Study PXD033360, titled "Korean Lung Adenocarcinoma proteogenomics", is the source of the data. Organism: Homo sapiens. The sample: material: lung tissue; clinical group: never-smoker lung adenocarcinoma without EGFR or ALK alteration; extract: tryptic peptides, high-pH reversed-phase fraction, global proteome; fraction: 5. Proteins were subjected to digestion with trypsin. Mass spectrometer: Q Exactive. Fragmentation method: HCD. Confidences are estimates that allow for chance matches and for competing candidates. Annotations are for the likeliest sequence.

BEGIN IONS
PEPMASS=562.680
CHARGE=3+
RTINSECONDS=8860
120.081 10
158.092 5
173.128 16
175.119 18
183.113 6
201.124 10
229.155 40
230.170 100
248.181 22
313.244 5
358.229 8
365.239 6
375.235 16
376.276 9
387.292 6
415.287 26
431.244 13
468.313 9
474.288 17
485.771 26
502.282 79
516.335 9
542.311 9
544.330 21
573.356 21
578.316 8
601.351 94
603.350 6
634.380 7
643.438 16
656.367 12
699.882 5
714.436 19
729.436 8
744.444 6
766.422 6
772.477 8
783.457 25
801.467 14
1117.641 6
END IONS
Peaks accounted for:
230.17 whole tag
601.35 b5
502.28 b4
229.16 y2
415.29 internal GK[+229.1629]
783.46 b7-H2O
544.33 internal EGK[+229.1629]
573.36 a5
714.44 b6
474.29 a4
173.13 internal IS-CO
643.44 y4
801.47 b7
431.24 b3
201.12 internal IS
772.48 y5
729.44 b11²⁺
183.11 internal IS-H2O
387.29 internal GK[+229.1629]-CO
Sequence: [+229.1629]-GGSAVISLEGK[+229.1629]PL
Match confidence: 0.99
Mods: a TMT 6/10/11-plex tag on the N-terminus and a TMT 6/10/11-plex tag on K11
Share of listed intensity explained: 72%
Cleavages seen: 8 of 12
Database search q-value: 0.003
Species: Homo sapiens
Measured neutral mass: 1685.018 Da
Residues the ladder does not order: G1-S3, G10-K11, P12-L13